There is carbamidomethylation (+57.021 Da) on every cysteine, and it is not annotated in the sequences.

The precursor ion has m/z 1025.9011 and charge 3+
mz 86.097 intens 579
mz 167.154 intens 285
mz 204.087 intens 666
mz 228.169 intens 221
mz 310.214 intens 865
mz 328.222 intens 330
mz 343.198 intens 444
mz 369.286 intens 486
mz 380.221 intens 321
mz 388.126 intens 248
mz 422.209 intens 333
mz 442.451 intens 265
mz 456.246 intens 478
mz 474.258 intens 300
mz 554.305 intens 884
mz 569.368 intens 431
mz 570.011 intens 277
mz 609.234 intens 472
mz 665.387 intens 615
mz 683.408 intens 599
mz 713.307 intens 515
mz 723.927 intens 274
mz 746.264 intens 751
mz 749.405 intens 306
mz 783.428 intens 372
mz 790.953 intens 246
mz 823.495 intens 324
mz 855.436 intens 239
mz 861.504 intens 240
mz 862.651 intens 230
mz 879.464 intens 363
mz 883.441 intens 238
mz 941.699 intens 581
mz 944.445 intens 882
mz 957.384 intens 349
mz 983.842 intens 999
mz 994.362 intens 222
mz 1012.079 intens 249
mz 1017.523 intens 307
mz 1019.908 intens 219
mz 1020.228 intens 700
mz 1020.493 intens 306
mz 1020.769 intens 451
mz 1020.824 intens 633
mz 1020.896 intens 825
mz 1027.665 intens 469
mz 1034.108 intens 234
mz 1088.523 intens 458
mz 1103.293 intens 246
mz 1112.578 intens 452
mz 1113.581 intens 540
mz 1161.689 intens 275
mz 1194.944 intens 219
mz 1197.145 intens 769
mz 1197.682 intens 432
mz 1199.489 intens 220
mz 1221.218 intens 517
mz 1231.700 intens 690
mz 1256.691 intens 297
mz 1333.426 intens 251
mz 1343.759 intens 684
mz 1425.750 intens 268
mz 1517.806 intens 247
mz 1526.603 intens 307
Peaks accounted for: y7 (855.436); y9 +KE (1112.578); y20^2 (1197.145); b3 +LIT (328.222); b5 +LQ (569.368); b6 +N (683.408); b15^2 (861.504); b21^2 (1231.700); b23^2 +SH (1343.759); b3-H2O (310.214); b6-H2O (665.387); p-H2O^3 (1019.908); p-NH3^3 (1020.228); internal TLQ (343.198); internal PETK (456.246); imm L/I (86.097); y9 M+1 (1113.581)
Sequence: LITLQNPETKYPLPLIEKEQISHNTR
Reliability: 0.90
Matched intensity: 32%; Bond coverage: 8 of 25; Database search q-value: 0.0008; Source protein: NADH-cytochrome b5 reductase (CYB5R2, F7DV24); Precursor neutral mass: 3074.681 Da

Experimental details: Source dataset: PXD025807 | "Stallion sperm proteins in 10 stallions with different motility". The biological material was derived from Equus caballus. Experimental condition: material: spermatozoa; method: reversed-phase UHPLC, positive ESI, Q-TOF, auto MS/MS, label-free. Digest: trypsin. MS2 fragmentation method: CID.